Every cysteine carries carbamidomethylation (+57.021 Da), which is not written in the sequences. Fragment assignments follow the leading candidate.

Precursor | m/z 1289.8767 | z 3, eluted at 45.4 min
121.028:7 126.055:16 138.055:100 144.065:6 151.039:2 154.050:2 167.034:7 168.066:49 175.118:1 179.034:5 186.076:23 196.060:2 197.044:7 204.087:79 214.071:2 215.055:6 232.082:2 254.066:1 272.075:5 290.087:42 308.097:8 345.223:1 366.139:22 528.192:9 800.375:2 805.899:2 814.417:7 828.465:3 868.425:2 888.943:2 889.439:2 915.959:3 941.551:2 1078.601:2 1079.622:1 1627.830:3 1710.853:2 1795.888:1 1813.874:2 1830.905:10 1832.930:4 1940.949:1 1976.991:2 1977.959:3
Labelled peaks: oxonium HexNAc fragment (138.055) | oxonium HexNAc fragment (144.065) | oxonium HexNAc-2H2O (168.066) | y1 (175.118) | oxonium HexNAc-H2O (186.076) | oxonium HexNAc (204.087) | oxonium NeuGc-H2O (290.087) | oxonium NeuGc (308.097) | y3 (345.223) | oxonium HexHexNAc (366.139) | oxonium Hex2HexNAc (528.192) | b7 (800.375) | Y0^2 (814.417) | y7 (828.465) | Y1^2 (915.959) | y8 (941.551) | y9 (1078.601) | Y0 (1627.830) | Y1 (1830.905)
Leading candidate: N(+2237.78)SSNFHLNQLQGLR picked at isotope +2
Posterior probability: 90%
Runners-up: nothing close
Chemical formula: C154H249N29O85
Calculated monoisotopic mass: 3864.6053 Da
Cleavages seen: 5 of 13
Taxon: Mus musculus
Precursor neutral mass: 3866.608 Da (M+2 peak)

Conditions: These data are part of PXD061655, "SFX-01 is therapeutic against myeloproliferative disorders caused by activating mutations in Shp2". The origin of the sample is Mus musculus. Proteolysis: trypsin. The experiment used Q Exactive as its mass spectrometer.